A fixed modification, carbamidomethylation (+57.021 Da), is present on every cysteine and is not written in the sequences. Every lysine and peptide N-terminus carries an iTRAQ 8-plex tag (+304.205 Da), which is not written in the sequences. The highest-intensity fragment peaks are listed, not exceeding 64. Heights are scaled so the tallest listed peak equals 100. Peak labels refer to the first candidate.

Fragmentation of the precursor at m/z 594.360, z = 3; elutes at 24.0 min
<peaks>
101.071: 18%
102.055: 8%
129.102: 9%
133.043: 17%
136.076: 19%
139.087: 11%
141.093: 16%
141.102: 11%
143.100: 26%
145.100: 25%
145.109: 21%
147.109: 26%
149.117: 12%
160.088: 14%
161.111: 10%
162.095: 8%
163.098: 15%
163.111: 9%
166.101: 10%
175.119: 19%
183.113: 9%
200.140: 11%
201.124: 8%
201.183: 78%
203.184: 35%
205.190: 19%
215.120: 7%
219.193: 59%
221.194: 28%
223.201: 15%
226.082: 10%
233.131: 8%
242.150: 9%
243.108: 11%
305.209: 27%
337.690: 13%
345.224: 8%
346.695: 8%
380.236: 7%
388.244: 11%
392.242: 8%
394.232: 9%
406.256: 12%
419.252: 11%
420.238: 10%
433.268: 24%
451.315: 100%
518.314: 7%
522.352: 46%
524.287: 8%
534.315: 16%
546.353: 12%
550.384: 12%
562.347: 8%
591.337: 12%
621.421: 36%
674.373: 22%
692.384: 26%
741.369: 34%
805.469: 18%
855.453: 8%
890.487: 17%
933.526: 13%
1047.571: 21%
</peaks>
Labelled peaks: 451.315: y1 +K, 522.352: y2 +A, 621.421: y3 +V, 406.256: b1 +T, 534.315: b2 +Q, 591.337: b3 +G, 692.384: b4 +T, 805.469: b5 +L, 933.526: b6 +Q, 1047.571: b7 +N, 674.373: b4-H2O, 101.071: imm. Q, 305.209: tag ion
Candidate peptides:
  TQGTLQNIVAK (confident)
Modified residues: only the fixed ones
Chemical formula: C64[13C]14H137N21[15N]2O23
Theoretical neutral mass: 1780.0668 Da
Cleavages seen: 10 of 10
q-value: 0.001
From protein: Prohibitin (MAE_49860, B0JWS1)
Neutral mass: 1780.058 Da

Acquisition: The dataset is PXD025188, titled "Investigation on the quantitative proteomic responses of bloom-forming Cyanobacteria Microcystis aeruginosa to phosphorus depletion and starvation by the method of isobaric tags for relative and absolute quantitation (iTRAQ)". Organism of origin: Microcystis aeruginosa. Sample details: strain: FACHB-905; material: cells; medium: BG-11 with varied phosphorus; time: 7 days; mixed conditions: phosphorus 5.4 mg/L (2 replicates), 0.054 mg/L (3 replicates), 0 mg/L (3 replicates); fraction: SCX fraction 6. The protein sample was treated with trypsin for digestion. Which instrument and fragmentation? Q Exactive HF and HCD.